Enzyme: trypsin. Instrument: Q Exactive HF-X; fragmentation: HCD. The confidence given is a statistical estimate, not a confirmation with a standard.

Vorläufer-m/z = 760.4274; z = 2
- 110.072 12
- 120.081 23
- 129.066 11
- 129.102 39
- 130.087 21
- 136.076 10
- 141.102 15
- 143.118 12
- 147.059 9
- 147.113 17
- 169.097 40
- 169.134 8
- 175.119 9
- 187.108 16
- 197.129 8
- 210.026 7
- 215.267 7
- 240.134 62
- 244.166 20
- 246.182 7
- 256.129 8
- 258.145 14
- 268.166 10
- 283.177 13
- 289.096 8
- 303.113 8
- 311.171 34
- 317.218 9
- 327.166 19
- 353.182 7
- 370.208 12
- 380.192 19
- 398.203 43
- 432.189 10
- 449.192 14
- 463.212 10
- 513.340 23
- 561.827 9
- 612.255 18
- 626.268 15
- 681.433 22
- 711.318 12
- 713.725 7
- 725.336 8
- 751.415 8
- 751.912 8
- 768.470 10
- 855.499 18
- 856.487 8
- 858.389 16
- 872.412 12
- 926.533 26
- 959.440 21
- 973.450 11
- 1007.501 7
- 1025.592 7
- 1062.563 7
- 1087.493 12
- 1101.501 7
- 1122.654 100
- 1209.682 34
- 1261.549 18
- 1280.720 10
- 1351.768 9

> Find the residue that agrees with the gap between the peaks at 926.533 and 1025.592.
Subtraction gives 99.059, which matches the residue mass of valine (V) (99.068).

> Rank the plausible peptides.
PAAASPVASSPAPVAVK
Match probability: 0.99
Also possible: -

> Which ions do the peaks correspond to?
y(1)-18 129.102
y(1)-17 130.087
a(2) 141.102
y(1) 147.113
b(2) 169.097
int. PV-28 169.134
int. PV 197.129
b(3) 240.134
y(2) 246.182
int. ASP 256.129
int. VAS 258.145
int. PVA 268.166
a(4) 283.177
b(4) 311.171
y(3) 317.218
int. AASP 327.166
int. SPAP 353.182
a(5) 370.208
b(5)-18 380.192
b(5) 398.203
y(5) 513.340
y(12)^2 561.827
y(7) 681.433
precursor-18^2 751.415
precursor-17^2 751.912
y(8) 768.470
y(9) 855.499
y(10) 926.533
y(11) 1025.592
y(12) 1122.654
y(13) 1209.682
y(14) 1280.720
y(15) 1351.768

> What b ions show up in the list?
b2, b3, b4 and b5.

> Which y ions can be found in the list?
y1, y2, y3, y5, y7, y8, y9, y10, y11, y12, y13, y14 and y15.